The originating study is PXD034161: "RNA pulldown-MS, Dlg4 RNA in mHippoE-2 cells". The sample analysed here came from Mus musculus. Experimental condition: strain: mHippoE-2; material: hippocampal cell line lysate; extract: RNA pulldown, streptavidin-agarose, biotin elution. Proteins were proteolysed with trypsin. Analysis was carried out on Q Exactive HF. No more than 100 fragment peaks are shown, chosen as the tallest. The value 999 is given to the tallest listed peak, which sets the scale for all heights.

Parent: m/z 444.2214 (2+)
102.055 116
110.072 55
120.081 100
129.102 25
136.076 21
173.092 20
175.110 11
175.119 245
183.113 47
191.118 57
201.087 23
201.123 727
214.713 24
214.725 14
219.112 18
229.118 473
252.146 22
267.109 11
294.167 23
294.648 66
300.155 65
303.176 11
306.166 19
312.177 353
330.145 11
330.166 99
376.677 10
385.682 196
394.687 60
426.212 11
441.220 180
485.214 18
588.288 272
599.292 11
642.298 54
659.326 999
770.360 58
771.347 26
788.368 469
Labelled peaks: y5 = 659.326; a2 = 201.123; b2 = 229.118; y6 = 788.368; y2 = 312.177; y4 = 588.288; y1 = 175.119; y6-H2O²⁺ = 385.682; y3 = 441.220; immonium E = 102.055; immonium F = 120.081; y5²⁺ = 330.166; y4²⁺ = 294.648; b3 = 300.155; y6²⁺ = 394.687; y6-H2O = 770.360; AF-CO internal = 191.118; immonium H = 110.072; y5-NH3 = 642.298; y6-NH3 = 771.347; y2-H2O = 294.167; EA internal = 201.087; EA-CO internal = 173.092; AFEH internal = 485.214; AF internal = 219.112; EH internal = 267.109
ID: VEAFEHR (99%)
Modifications: none; Chemical formula: C39H58N12O12; Monoisotopic mass: 886.4297 Da; Error: -1.7 ppm; Bond coverage: 6 of 6; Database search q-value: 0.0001; Neutral mass: 886.428 Da